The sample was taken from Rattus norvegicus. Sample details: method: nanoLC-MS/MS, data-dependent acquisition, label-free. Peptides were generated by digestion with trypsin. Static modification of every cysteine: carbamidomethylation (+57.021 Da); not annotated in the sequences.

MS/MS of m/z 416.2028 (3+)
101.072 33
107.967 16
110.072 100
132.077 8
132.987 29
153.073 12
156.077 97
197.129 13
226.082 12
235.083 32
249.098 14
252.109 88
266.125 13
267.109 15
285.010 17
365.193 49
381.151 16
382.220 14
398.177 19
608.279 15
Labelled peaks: imm Q = 101.072, imm H = 110.072, y1 = 156.077, b2-NH3 = 235.083, b2 = 252.109, y2-H2O = 266.125, y2-NH3 = 267.109, b3 = 365.193, y3-NH3 = 381.151, y3 = 398.177, b5 = 608.279
Possible sequences:
1. NHLQDQLNQH (0.99)
Theoretical neutral mass: 1245.5850 Da
Error: +1.2 ppm
Explained intensity: 78%
Cleavages seen: 5 of 9
From protein: Lipoprotein(a) like 2, pseudogene (Lpal2, D3ZVB6)
Residues: 59-68
Species: Rattus norvegicus
Peptide ends: one end was not made by the enzyme